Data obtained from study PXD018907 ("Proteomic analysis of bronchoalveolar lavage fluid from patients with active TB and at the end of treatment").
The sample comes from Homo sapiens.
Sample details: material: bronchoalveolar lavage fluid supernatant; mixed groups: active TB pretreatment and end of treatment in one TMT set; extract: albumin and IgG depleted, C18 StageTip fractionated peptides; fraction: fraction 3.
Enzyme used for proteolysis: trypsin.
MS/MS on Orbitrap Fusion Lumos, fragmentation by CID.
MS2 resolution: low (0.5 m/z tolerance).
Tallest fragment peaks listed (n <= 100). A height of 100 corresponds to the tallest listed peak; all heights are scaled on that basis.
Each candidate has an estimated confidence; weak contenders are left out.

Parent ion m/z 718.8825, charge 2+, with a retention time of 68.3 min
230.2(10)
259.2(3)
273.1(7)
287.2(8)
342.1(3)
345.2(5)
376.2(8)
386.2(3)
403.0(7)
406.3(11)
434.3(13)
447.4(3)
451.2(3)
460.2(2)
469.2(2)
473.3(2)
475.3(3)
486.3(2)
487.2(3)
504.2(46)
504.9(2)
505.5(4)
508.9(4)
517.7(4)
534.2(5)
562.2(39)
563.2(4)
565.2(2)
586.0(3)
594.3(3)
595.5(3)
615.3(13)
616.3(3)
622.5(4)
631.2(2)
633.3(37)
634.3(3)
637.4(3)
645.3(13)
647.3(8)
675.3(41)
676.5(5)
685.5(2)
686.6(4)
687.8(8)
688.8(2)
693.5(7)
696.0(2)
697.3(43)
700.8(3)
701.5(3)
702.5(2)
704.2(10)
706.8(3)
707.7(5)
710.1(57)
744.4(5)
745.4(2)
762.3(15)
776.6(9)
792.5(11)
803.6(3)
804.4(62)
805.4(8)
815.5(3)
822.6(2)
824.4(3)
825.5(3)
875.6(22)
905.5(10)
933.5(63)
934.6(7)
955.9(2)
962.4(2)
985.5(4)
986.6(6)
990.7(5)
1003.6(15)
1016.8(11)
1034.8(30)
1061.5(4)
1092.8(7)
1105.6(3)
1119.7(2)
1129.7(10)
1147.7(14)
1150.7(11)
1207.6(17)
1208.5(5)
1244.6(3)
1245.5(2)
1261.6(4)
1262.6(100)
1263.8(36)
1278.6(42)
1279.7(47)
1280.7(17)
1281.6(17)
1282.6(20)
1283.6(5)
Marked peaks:
  504.2 y4
  633.3 y5
  762.3 y6
  875.6 y7
  1003.6 y8
  1150.7 y9
  287.2 b1
  434.3 b2
  562.2 b3
  675.3 b4
  804.4 b5
  933.5 b6
  1147.7 b8
  1262.6 b9
  273.1 y2-NH3
  386.2 y3-NH3
  486.3 y4-H2O
  487.2 y4-NH3
  615.3 y5-H2O
  744.4 y6-H2O
  985.5 y8-H2O
  1129.7 b8-H2O
  1244.6 b9-H2O
  259.2 a1
  406.3 a2
  647.3 a4
  905.5 a6
  1119.7 a8
  710.1 parent-H2O^2
  563.2 b3 13C
  634.3 y5 13C
  676.5 b4 13C
  805.4 b5 13C
  934.6 b6 13C
  1245.5 b9-H2O 13C
  1263.8 b9 13C
Peptide: (tmt)-GFQIEETIDR (99%)
PTMs: a TMT 6/10/11-plex tag on the N-terminus; Elemental formula: C60[13C]4H102N15[15N]O21; Calculated monoisotopic mass: 1435.7510 Da; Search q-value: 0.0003; Taxon: Homo sapiens; Termini: one end was not made by the enzyme; Residues whose order the peaks leave open: T7-I8